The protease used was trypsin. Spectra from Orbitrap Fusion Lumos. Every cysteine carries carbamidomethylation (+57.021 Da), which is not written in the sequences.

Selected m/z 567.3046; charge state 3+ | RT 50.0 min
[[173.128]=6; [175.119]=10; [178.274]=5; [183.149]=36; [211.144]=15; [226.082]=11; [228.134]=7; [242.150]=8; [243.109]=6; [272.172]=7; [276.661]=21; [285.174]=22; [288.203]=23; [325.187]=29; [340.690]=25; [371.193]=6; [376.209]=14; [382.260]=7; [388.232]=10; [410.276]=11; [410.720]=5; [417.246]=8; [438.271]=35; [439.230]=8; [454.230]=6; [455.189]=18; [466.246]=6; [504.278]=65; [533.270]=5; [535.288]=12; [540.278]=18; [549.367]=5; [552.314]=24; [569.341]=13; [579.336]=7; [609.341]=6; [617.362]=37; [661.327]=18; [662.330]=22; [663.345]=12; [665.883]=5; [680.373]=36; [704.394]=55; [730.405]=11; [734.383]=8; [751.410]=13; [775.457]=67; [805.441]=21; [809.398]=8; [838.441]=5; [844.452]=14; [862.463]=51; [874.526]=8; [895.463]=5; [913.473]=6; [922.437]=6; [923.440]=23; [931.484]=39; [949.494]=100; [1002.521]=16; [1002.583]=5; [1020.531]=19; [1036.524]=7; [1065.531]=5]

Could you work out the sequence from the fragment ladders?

The precursor has m/z 567.3046 and charge 3+, which gives a neutral mass of 1698.892 Da.

Stepping through the y ions from the C-terminus, beginning from water plus a proton (19.018):
y1 175.119: +156.101 = R
y2 288.203: +113.084 = L/I
y3 417.246: +129.043 = E
y4 504.278: +87.032 = S
y5 617.362: +113.084 = L/I
y6 704.394: +87.032 = S
y7 805.441: +101.047 = T
y8 862.463: +57.022 = G
y9 949.494: +87.031 = S
y10 1020.531: +71.037 = A
Last y -> MH+ (whole peptide): 679.37 = residues not identified by this step

From the N-terminus, the b series, with one proton (1.007) as its origin:
b2 211.144: +210.137 = a gap (could be L/I + P, in either order)
b? 325.187: +114.043 = tentatively N, or G + G
b? 438.271: +113.084 = L/I
b? 552.314: +114.043 = N
b? 680.373: +128.059 = Q
b? 751.410: +71.037 = A
b? 838.441: +87.031 = S
b? 895.463: +57.022 = G

Sequence with mass gaps: [210.137 Da][114.043 Da]LNQASGTSLSELR. Mass does not tell L from I, so L stands for either.

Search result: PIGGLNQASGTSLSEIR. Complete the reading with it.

PI accounts for the 210.137 gap (calc. 210.137).
GG accounts for the 114.043 gap (calc. 114.043).
Calculated mass 1698.890 Da; observed 1698.892 Da.

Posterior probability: 0.99
Assigned peaks: 175.119 (y1), 183.149 (a2), 211.144 (b2), 228.134 (internal LN), 243.109 (internal NQ), 288.203 (y2), 325.187 (b4), 410.276 (a5), 417.246 (y3), 438.271 (b5), 466.246 (y9-H2O++), 504.278 (y4), 535.288 (b6-NH3), 552.314 (b6), 617.362 (y5), 663.345 (b7-NH3), 680.373 (b7), 704.394 (y6), 734.383 (b8-NH3), 751.410 (b8), 805.441 (y7), 838.441 (b9), 844.452 (y8-H2O), 862.463 (y8), 895.463 (b10), 931.484 (y9-H2O), 949.494 (y9), 1002.521 (y10-H2O), 1020.531 (y10), 1065.531 (b12-H2O)